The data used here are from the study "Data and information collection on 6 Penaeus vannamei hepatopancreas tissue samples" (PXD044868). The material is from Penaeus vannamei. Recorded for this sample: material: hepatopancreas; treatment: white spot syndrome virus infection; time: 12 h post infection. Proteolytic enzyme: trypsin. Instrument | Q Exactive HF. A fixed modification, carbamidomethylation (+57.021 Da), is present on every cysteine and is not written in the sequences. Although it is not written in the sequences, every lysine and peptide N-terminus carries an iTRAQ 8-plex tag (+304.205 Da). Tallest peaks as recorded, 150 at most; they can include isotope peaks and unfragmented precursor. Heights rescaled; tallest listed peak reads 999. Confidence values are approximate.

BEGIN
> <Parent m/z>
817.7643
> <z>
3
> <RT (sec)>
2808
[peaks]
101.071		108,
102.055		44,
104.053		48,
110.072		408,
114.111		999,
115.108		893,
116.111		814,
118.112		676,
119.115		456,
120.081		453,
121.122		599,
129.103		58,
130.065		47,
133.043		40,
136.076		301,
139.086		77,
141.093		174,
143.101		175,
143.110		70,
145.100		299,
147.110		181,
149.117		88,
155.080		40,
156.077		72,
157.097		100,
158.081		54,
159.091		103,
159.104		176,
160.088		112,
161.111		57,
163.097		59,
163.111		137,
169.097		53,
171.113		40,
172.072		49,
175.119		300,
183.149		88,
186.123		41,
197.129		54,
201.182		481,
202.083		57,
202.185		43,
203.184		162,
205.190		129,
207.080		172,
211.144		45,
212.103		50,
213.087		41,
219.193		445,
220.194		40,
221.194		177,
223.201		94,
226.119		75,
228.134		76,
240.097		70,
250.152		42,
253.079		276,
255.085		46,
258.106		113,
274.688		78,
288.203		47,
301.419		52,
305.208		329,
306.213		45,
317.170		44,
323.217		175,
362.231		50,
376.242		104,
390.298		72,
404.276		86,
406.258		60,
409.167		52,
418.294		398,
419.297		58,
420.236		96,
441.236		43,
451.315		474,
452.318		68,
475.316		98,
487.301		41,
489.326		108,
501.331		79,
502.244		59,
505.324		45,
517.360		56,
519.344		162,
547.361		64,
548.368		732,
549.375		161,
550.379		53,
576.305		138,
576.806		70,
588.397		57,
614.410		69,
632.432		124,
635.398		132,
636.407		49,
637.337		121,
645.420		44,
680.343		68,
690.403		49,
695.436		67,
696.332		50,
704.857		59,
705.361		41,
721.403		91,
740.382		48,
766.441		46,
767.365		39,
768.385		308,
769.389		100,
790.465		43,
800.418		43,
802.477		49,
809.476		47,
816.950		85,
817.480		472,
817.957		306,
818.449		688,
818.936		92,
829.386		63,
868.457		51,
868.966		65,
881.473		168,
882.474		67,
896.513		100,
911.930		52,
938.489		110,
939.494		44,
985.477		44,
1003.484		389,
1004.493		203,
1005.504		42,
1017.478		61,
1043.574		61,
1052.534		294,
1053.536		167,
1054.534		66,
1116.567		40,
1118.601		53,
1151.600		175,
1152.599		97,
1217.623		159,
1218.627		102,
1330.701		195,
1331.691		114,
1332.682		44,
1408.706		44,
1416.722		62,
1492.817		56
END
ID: TSSGMIGNVQEFSNFPK (99%)
Calculated monoisotopic mass: 2450.2725 Da; Error: -0.6 ppm; Cleavages seen: 13 of 16; Protein: Putative transducin beta-like protein 2 (C7M84_024951, A0A3R7MNN4); Position in protein: 171-187; Precursor neutral mass: 2450.271 Da
Assigned peaks:
y(1) +K 451.32
y(2) +P 548.37
y(2)++ 274.69
y(3) +F 695.44
y(4) +N 809.48
y(5) +S 896.51
y(6) +F 1043.57
b(1) +T 406.26
b(4) +SSG 637.34
b(5) +M 768.39
b(6) +I 881.47
b(7) +G 938.49
b(8) +N 1052.53
b(9) +V 1151.60
b(11) +QE 1408.71
imm Q 101.07
imm E 102.06
imm M 104.05
cleaved tag 305.21
reporter 114.11
reporter 115.11
reporter 116.11
reporter 118.11
reporter 119.12
reporter 121.12
cleaved tag iso1 306.21
y(1) iso1 452.32
y(2) iso1 549.38
y(2) iso2 550.38
b(5) iso1 769.39
b(6) iso1 882.47
b(7) iso1 939.49
b(8) iso1 1053.54
b(8) iso2 1054.53
b(9) iso1 1152.60